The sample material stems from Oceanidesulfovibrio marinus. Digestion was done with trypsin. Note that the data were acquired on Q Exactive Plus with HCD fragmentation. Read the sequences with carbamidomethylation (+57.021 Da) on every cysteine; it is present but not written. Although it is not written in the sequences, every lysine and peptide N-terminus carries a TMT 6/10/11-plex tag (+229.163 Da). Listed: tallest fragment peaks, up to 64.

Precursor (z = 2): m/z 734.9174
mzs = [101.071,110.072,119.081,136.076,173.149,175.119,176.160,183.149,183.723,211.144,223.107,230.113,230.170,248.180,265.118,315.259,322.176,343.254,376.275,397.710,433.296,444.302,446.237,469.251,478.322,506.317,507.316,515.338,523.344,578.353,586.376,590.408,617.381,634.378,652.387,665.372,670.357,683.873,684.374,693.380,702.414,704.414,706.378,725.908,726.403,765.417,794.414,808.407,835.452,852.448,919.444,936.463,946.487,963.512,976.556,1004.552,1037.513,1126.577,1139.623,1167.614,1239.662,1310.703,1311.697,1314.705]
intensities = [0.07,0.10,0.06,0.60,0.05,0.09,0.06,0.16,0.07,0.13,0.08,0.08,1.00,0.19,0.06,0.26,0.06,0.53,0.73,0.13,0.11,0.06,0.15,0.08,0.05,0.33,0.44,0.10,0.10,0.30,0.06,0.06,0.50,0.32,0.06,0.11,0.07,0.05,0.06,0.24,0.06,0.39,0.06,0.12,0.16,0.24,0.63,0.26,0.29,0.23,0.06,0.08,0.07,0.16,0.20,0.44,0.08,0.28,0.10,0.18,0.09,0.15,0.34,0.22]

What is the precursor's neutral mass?
That works out to 1467.820 Da: (m/z − 1.00728) × 2.

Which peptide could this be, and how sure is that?
* LYQMSPSGK [99%]

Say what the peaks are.
101.071: immonium Q
136.076: immonium Y
230.170: whole tag
315.259: a1
343.254: b1
376.275: y1
433.296: y2
478.322: a2
506.317: b2
617.381: y4
634.378: b3
704.414: y5
725.908: prec-H2O²⁺
726.403: prec-NH3²⁺
765.417: b4
835.452: y6
852.448: b5
946.487: y7-NH3
963.512: y7
1126.577: y8

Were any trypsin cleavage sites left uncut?
None present.